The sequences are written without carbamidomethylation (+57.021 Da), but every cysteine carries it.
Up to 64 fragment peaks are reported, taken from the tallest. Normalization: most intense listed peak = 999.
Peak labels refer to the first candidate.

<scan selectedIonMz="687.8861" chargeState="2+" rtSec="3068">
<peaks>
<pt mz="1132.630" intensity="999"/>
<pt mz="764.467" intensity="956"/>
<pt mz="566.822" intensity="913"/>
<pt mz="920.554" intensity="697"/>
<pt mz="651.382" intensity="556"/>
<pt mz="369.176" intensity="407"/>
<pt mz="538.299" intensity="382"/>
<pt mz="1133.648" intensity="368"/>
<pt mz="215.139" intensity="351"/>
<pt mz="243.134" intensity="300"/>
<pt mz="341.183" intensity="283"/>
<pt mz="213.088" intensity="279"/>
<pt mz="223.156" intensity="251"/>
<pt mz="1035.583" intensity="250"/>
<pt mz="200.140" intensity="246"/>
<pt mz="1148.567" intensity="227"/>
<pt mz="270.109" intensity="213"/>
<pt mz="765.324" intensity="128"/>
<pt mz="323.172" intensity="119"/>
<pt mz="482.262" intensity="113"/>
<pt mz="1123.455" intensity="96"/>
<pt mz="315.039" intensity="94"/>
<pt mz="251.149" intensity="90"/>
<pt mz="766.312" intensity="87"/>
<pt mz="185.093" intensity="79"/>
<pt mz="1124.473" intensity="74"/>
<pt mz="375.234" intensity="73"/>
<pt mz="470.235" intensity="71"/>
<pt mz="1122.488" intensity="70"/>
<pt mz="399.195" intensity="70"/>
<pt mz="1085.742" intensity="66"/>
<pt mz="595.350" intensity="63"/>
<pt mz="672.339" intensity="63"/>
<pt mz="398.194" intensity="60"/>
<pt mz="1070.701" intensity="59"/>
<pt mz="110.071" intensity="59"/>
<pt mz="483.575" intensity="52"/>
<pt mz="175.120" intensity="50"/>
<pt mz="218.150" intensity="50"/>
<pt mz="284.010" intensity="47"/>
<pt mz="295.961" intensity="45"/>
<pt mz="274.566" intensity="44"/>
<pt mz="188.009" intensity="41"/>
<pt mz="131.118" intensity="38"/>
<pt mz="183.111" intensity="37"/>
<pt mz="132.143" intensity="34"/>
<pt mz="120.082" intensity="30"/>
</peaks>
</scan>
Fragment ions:
- y1, 175.120
- internal PD-28, 185.093
- internal PD, 213.088
- a2, 215.139
- b2, 243.134
- internal PDG, 270.109
- internal PDGV, 369.176
- y3, 375.234
- internal PDGVI, 482.262
- y4, 538.299
- y10^2, 566.822
- y5, 651.382
- y6, 764.467
- y8, 920.554
- y9, 1035.583
- y10, 1132.630
Best hit: LQ(+0.98)PDGVILYSIR (99%)
Chemical formula: C63H103N15O19
Theoretical neutral mass: 1373.7555 Da
Intensity explained: 68%
Protein match: Gamma-aminobutyric acid receptor subunit delta (GABRD, O14764)
Organism: Homo sapiens
Precursor neutral mass: 1373.758 Da

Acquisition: Source organism: Homo sapiens. Digestion protease: trypsin. MS2 fragmentation method: HCD.